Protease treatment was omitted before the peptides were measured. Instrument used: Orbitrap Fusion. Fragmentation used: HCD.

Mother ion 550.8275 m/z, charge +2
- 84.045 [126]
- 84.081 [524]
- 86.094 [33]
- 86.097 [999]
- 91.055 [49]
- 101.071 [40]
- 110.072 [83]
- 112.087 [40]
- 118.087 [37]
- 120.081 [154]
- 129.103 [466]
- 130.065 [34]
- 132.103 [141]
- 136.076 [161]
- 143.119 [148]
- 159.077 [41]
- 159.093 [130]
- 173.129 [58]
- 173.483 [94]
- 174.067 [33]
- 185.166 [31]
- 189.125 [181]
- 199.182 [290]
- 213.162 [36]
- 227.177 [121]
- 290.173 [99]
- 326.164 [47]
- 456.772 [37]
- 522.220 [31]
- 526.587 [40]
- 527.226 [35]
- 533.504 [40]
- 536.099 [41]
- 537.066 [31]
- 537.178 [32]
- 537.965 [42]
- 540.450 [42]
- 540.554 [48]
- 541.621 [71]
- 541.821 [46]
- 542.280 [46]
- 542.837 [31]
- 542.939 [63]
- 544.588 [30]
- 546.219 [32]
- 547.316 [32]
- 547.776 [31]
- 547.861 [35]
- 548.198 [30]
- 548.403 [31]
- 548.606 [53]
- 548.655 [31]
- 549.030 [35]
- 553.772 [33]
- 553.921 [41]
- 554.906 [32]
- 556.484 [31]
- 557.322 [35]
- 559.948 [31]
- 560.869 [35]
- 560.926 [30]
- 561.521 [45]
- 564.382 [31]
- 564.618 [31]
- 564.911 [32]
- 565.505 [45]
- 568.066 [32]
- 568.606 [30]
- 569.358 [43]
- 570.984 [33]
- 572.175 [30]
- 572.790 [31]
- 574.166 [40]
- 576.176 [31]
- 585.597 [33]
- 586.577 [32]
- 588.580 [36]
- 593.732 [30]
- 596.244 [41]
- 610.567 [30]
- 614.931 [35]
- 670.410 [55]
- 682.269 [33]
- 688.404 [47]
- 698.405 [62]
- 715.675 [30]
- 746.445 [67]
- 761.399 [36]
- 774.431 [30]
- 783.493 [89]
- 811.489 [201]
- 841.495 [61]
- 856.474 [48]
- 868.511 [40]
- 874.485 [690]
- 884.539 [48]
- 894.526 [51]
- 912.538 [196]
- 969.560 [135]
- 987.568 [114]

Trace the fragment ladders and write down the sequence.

Charge 2+ and m/z 550.8275 put the neutral mass of the precursor at 1099.640 Da.

The y ladder begins at 19.018 (water plus a proton) and is read from the C-terminus:
y1 132.103: +113.085 = L/I
y2 189.125: +57.022 = G
y3 290.173: +101.048 = T
y(n) 688.404: +398.231 = residues left unassigned
y(n) 874.485: +186.081 = W
y(n) 987.568: +113.083 = L/I
Step from the last y ion to MH+: 113.08 = L/I

The b ladder begins at 1.007 (a proton) and is read from the N-terminus:
b2 227.177: +226.170 = possibly L/I + L/I
b4 569.358: +342.181 = a gap that fits R + W (order open)
b5 698.405: +129.047 = E
b6 811.489: +113.084 = L/I
b7 912.538: +101.049 = T
b8 969.560: +57.022 = G
From: last b ion; to: whole peptide (MH+ - H2O); difference: 113.08 = L/I

Given the precursor mass, the b ion at 569.358 and the y ion at 688.404 break bonds that are 156.11 apart: R

The sequence assigned to this spectrum is LLWRELTGI, and its computed mass is 1099.639 Da. Caveat: nothing in these steps tells L from I.

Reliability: 0.99
What each peak is: 86.097 -> imm. L/I, 874.485 -> y7, 199.182 -> a2, 811.489 -> b6, 912.538 -> b7, 189.125 -> y2, 132.103 -> y1, 969.560 -> b8, 159.093 -> imm. W, 84.045 -> imm. E-H2O, 227.177 -> b2, 987.568 -> y8, 290.173 -> y3, 783.493 -> a6, 698.405 -> b5, 670.410 -> a5, 894.526 -> b7-H2O, 884.539 -> a7, 856.474 -> y7-H2O, 688.404 -> y6, 541.821 -> parent-H2O++, 569.358 -> b4, 159.077 -> internal TG, 112.087 -> imm. R-NH3, 456.772 -> b7++